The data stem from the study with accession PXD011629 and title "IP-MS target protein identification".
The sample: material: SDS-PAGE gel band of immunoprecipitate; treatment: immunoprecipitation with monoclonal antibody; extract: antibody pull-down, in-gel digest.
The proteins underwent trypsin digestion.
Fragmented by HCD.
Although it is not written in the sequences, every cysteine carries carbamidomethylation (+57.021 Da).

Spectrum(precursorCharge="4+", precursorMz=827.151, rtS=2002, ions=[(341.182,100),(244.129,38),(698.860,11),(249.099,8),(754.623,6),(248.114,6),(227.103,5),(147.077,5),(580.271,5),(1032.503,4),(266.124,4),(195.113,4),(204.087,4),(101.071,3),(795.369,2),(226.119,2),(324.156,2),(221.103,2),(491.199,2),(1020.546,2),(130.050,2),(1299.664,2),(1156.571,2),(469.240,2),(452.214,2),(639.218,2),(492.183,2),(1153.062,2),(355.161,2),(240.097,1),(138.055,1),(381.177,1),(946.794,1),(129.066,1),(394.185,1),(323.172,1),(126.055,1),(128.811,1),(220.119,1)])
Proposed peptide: QHQDM(+15.99)PAPRPPGPRPAPPQQEGPPEQQPPQ (confidence 60%)
Precursor neutral mass: 3304.575 Da
Explained peaks: {"101.071": "a1", "129.066": "y1-H2O", "130.050": "y1-NH3", "147.077": "y1", "195.113": "PP internal", "226.119": "y2-H2O", "227.103": "y2-NH3", "244.129": "y2", "248.114": "b2-H2O", "249.099": "b2-NH3", "266.124": "b2", "323.172": "y3-H2O", "324.156": "y3-NH3", "341.182": "y3", "355.161": "PEQ internal", "381.177": "EGPP internal", "394.185": "b3", "452.214": "y4-NH3", "469.240": "y4", "491.199": "b4-H2O", "492.183": "b4-NH3", "580.271": "y5-NH3", "639.218": "b5-NH3"}